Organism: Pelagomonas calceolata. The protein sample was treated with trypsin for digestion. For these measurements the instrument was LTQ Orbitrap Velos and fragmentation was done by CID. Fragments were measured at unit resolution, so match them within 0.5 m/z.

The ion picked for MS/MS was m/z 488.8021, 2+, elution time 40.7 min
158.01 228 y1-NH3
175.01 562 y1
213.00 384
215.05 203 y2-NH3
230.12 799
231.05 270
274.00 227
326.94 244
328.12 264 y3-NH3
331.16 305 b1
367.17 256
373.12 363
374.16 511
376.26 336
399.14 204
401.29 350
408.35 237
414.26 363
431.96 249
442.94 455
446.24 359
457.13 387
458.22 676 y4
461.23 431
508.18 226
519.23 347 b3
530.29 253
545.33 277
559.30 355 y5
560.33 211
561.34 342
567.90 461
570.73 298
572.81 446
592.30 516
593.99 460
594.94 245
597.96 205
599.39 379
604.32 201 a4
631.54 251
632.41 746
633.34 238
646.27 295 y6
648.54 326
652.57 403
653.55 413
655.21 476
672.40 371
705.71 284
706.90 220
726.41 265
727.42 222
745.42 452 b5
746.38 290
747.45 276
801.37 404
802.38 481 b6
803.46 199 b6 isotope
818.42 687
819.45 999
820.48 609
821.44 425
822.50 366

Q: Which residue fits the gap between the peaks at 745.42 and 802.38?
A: The residue mass of glycine (G) is 57.02, which matches the gap of 56.96.

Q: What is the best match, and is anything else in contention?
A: (tmt)-TSTILGR, 98%

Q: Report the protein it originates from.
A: B box-type domain-containing protein (PECAL_1P15180, A0A8J2WQT3), residues 982 to 988.

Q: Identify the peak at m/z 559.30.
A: The peak at m/z 559.30 is the ion y5, which here means the last 5 residues (TILGR), charge 1+.